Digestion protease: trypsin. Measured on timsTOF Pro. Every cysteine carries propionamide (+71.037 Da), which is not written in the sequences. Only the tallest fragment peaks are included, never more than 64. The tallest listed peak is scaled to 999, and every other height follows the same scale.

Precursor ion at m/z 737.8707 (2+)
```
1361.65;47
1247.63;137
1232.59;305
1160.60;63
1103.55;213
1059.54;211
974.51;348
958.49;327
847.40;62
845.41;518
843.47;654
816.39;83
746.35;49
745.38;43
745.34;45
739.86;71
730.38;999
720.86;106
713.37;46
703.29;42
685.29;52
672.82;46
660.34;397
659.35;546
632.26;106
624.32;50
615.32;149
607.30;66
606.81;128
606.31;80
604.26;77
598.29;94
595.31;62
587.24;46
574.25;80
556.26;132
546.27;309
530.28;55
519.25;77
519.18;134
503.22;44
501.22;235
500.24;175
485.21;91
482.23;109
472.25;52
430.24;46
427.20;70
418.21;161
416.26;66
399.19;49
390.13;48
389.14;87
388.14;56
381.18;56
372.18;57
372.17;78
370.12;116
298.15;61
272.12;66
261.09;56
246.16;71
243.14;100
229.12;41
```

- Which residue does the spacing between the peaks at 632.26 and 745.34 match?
  It works out to 113.08, which fits leucine or isoleucine (L/I) (residue mass 113.08).

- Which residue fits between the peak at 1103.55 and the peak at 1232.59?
  With a residue mass of 129.04, glutamate (E) matches the gap of 129.04.

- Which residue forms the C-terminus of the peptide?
  That is arginine (R).

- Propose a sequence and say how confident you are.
    IEEEMLALQNER | high

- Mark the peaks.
  243.14 -> b2, 261.09 -> internal-EM, 370.12 -> internal-EEE-H2O, 372.17 -> b3, 388.14 -> internal-EEE, 390.13 -> internal-EEM, 418.21 -> y3, 501.22 -> b4, 519.18 -> internal-EEEM, 546.27 -> y4, 604.26 -> a5, 632.26 -> b5, 659.35 -> y5, 672.82 -> y11-NH3^2, 713.37 -> y6-NH3, 730.38 -> y6, 745.34 -> b6, 816.39 -> b7, 843.47 -> y7, 974.51 -> y8, 1103.55 -> y9, 1232.59 -> y10, 1361.65 -> y11

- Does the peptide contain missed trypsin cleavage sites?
  None were missed.

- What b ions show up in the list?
  b2, b3, b4, b5, b6 and b7.

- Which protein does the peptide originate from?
  Serine/threonine-protein kinase TAO1 (TAOK1, Q7L7X3), residues 849 to 860.